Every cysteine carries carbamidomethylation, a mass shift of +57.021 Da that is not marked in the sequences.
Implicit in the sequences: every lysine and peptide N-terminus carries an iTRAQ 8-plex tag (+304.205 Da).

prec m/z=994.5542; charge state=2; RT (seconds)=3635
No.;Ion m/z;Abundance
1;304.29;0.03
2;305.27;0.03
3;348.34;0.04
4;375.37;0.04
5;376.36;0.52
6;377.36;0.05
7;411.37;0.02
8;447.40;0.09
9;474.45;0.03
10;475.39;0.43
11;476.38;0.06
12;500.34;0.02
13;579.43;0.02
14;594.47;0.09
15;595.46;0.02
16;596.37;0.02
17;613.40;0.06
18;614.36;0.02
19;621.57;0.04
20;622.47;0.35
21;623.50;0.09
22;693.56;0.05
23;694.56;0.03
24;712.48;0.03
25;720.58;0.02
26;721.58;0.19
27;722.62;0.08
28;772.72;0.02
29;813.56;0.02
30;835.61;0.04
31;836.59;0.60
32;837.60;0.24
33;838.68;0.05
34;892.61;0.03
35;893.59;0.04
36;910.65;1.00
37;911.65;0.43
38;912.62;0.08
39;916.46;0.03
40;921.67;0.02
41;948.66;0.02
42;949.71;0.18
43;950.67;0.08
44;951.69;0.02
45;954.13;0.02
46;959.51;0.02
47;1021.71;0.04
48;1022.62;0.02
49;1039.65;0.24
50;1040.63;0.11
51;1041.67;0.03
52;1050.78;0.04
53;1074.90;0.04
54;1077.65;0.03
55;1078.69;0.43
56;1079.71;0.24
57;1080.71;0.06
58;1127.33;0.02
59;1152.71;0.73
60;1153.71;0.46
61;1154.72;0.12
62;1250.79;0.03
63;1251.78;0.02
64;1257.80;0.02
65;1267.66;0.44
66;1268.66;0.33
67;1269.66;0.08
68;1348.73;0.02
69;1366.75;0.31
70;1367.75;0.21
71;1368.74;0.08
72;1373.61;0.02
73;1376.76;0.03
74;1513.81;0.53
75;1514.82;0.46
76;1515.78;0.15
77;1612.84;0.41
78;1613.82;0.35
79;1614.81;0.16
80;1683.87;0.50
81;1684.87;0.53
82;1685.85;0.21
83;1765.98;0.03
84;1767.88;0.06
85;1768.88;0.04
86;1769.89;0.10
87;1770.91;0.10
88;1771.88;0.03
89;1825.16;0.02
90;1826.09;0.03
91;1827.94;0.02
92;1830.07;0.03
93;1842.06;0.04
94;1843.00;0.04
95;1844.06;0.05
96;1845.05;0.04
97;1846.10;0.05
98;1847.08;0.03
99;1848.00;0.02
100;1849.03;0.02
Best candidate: AVFVDLEPTVID[Dehydrated]EVR
Estimated confidence: 65%
Other contenders: AVFVDLEPTVIDE[Dehydrated]VR (confidence 20%); another sequence or form (confidence 15%)
Neutral mass: 1987.094 Da
Peaks accounted for, assuming the first:
- 500.34: y4
- 613.40: y5
- 712.48: y6
- 813.56: y7
- 910.65: y8
- 1039.65: y9
- 1152.71: y10
- 1267.66: y11
- 1366.75: y12
- 1513.81: y13
- 1612.84: y14
- 376.36: b1
- 475.39: b2
- 622.47: b3
- 721.58: b4
- 836.59: b5
- 949.71: b6
- 1078.69: b7
- 596.37: y5-NH3
- 892.61: y8-H2O
- 893.59: y8-NH3
- 1021.71: y9-H2O
- 1250.79: y11-NH3
- 1348.73: y12-H2O
- 348.34: a1
- 447.40: a2
- 594.47: a3
- 693.56: a4
- 921.67: a6
- 1050.78: a7
- 377.36: b1 isotope
- 476.38: b2 isotope
- 614.36: y5 isotope
- 623.50: b3 isotope
- 722.62: b4 isotope
- 837.60: b5 isotope
- 911.65: y8 isotope
- 950.67: b6 isotope
- 1040.63: y9 isotope
- 1079.71: b7 isotope
- 1153.71: y10 isotope
- 1251.78: y11-NH3 isotope
- 1268.66: y11 isotope
- 1367.75: y12 isotope
- 1514.82: y13 isotope
- 1613.82: y14 isotope

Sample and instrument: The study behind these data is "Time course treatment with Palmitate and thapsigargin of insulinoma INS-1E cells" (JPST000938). Sample origin: Rattus rattus. Recorded for this sample: material: INS-1E insulinoma cells; strain: INS-1E. Peptides were produced with trypsin as the protease. Tandem mass spectra were obtained on LTQ Orbitrap Velos by means of CID fragmentation. Fragment masses are of low resolution, good to about 0.5 m/z.